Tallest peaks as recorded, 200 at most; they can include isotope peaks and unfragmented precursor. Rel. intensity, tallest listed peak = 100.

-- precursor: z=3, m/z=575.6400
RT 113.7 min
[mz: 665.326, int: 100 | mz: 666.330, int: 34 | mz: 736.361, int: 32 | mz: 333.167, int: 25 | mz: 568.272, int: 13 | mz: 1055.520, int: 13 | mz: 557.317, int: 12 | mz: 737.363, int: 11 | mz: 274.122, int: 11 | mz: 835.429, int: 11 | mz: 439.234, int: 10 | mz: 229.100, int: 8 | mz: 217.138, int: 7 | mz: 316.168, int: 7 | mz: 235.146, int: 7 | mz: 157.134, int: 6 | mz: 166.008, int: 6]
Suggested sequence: AAMLAVLGYVAPETYR, probability 99%
Matched intensity: 89%
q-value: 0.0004
Protein match: Fucoxanthin-chlorophyll a-c binding protein, plastid (Lhcf11, B8BVI1)
Residues: 72-87
Measured neutral mass: 1723.898 Da
Stretches of unproven order: A1-M3, L4-V6, G8-Y9, T14-R16
Annotation: 274.12 -> b3, 316.17 -> int AML, 333.17 -> y5^2, 439.23 -> y3, 557.32 -> b6, 568.27 -> y4, 665.33 -> y5, 666.33 -> y5 iso1, 736.36 -> y6, 737.36 -> y6 iso1, 835.43 -> y7, 1055.52 -> y9

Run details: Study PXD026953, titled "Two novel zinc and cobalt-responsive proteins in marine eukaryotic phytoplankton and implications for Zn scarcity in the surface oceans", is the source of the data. Sample conditions: organism: Thalassiosira pseudonana; strain: CCMP1335; material: whole cells; treatment: cobalt added (no zinc); time: log phase; medium: EDTA-buffered trace metal seawater medium. The sample was digested using trypsin. The spectra were recorded on Q Exactive.